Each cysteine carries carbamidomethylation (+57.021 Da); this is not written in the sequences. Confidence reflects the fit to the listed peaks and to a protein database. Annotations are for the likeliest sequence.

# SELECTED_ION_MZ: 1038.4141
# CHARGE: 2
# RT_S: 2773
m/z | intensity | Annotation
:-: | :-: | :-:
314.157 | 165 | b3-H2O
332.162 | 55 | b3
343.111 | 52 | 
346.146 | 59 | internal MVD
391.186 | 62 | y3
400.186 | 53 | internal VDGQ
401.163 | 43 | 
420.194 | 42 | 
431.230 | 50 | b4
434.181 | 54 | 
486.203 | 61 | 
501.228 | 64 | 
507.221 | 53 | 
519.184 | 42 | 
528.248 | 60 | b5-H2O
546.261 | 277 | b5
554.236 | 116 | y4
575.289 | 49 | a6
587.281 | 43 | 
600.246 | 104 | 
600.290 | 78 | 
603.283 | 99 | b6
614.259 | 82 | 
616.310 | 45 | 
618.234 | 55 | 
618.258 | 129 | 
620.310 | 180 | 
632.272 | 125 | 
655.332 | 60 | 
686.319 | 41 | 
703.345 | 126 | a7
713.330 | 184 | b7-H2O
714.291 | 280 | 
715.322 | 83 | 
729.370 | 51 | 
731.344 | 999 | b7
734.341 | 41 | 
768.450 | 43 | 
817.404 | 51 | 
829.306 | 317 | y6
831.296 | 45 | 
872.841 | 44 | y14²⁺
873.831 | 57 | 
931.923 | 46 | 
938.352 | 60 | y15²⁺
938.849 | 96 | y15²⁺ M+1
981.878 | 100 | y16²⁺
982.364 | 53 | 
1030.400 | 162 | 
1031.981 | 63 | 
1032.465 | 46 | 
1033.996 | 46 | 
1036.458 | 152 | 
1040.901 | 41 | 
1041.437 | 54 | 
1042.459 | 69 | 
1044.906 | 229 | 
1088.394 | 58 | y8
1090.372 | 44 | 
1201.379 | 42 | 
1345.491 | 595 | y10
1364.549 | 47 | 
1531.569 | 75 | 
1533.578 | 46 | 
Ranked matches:
1. ISMVDGQPCCVN(deam)CYEDK, confident, 99%
PTMs: deamidation on N12; Molecular formula: C83H130N22O32S4; Monoisotopic mass: 2074.8104 Da; Precursor mass error: +1.5 ppm; Cleavages seen: 11 of 16; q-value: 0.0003

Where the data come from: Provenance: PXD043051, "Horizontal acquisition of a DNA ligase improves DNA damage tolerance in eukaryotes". This sample is of Adineta vaga origin. Sample conditions: material: whole animal soluble protein extract. Digestion was done with trypsin. Mass spectrometer: timsTOF Pro.